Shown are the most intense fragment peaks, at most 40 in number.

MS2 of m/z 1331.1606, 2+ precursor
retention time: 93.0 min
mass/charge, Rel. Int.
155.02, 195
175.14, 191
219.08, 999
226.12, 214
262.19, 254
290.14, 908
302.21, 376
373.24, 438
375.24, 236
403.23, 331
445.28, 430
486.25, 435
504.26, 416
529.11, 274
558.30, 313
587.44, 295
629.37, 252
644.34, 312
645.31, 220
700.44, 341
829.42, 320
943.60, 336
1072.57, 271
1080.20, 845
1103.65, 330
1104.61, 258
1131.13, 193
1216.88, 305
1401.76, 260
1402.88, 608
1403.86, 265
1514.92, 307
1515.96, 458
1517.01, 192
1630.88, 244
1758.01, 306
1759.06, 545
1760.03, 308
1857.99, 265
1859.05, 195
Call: M(ox)AALTPGFVGADIANLC(cam)NEAAIQAAR 99%
Modified residues: oxidation on M1 and carbamidomethylation on C17 | Formula: C113H185N33O37S2 | Theoretical neutral mass: 2660.3051 Da | Matched intensity: 53% | Cleavages seen: 16 of 25 | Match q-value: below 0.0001 | Taxon: Toxoplasma gondii
Peaks accounted for: 175.14 is y1+; 219.08 is b2+; 262.19 is a3+; 290.14 is b3+; 375.24 is a4+; 403.23 is b4+; 445.28 is y4+; 486.25 is b5-H2O+; 504.26 is b5+; 558.30 is y5+; 629.37 is y6+; 700.44 is y7+; 829.42 is y8+; 943.60 is y9+; 1103.65 is y10+; 1104.61 is y10+ 13C; 1216.88 is y11+; 1401.76 is y13+; 1514.92 is y14+; 1758.01 is y17+

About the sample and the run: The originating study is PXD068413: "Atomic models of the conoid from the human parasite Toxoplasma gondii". Sample organism: Toxoplasma gondii. Proteins were subjected to digestion with trypsin. Data acquired on Orbitrap Eclipse. Fragments were measured at unit resolution, so match them within 0.5 m/z.